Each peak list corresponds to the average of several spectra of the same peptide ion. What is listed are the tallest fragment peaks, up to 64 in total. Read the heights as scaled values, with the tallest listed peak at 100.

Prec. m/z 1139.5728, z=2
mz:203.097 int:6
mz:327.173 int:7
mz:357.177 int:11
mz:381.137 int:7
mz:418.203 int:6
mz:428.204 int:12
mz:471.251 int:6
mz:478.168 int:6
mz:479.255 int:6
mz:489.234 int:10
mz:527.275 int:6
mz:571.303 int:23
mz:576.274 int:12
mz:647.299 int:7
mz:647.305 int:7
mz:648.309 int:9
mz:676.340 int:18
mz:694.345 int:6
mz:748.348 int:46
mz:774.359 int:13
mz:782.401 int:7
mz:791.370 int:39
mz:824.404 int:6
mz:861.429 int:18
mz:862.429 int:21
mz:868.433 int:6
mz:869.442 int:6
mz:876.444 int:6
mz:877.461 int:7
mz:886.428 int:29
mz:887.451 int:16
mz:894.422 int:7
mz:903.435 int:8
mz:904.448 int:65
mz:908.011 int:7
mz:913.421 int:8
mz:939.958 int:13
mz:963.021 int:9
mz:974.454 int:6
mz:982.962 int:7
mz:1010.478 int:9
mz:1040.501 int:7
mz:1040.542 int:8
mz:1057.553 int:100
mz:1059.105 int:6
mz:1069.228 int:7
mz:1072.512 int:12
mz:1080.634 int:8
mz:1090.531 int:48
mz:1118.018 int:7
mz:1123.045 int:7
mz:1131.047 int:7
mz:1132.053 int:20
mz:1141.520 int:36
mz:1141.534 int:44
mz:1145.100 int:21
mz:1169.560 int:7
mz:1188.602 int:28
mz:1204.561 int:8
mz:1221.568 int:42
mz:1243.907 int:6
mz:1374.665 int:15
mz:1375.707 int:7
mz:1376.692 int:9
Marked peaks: 418.203 is y3; 489.234 is y4; 576.274 is y5; 647.305 is y6; 748.348 is y7; 861.429 is y8; 1057.553 is y10; 1188.602 is y11; 1374.665 is y12; 982.962 is y18^2+; 676.340 is b7; 791.370 is b8; 904.448 is b9; 1090.531 is b10; 1221.568 is b11; 1040.542 is y10-NH3; 974.454 is y18-NH3^2+; 571.303 is b6-H2O; 886.428 is b9-H2O; 1072.512 is b10-H2O; 1131.047 is precursor-NH3^2+
Ranking:
#1 SLLSSTSDIWMPVITASANER [99%]
Molecular formula: C98H160N26O34S | Theoretical neutral mass: 2277.1311 Da | Backbone bonds with an ion: 12 of 20 | Residues whose order the peaks leave open: S1-L3, S4-S7, P12-V13, N19-R21

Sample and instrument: Sample origin: Zea mays. Fragmentation technique: CID.